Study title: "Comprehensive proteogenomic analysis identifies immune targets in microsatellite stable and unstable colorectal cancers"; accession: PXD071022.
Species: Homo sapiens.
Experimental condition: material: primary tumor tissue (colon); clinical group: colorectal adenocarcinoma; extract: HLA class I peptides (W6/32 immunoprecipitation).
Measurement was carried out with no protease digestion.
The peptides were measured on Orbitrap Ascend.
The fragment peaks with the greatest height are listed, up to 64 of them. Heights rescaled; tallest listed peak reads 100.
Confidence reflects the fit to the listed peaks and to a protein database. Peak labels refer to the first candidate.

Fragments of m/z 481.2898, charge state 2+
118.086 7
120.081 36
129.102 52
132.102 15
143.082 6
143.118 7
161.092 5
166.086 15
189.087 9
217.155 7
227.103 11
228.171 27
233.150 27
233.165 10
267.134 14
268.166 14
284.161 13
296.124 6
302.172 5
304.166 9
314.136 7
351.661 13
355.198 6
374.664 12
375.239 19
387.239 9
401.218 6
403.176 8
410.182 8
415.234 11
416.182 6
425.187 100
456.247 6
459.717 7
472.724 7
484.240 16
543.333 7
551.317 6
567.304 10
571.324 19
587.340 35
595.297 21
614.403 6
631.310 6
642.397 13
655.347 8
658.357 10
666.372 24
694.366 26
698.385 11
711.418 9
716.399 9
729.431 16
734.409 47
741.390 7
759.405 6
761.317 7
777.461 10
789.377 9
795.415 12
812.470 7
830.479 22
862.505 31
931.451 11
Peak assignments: 120.081 = immonium F, 132.102 = y1, 228.171 = b2, 233.150 = y2, 268.166 = PGL internal, 302.172 = y3-H2O, 355.198 = PGLS internal, 375.239 = b3, 415.234 = FPGL internal, 456.247 = PGLST internal, 587.340 = y6, 614.403 = a6, 642.397 = b6, 711.418 = b7-H2O, 716.399 = y7-H2O, 729.431 = b7, 734.409 = y7, 812.470 = b8-H2O, 830.479 = b8, 862.505 = y8
Peptide: VKFPGLSTL
Certainty: near certain
Competing matches: none found
Modifications: none
Matched intensity: 38%
Source protein: 1-phosphatidylinositol 4,5-bisphosphate phosphodiesterase epsilon-1 (PLCE1, Q9P212)
Residues: 1675-1683
Protein's organism: Homo sapiens
Neutral mass: 960.565 Da
Residues whose order the peaks leave open: P4-L6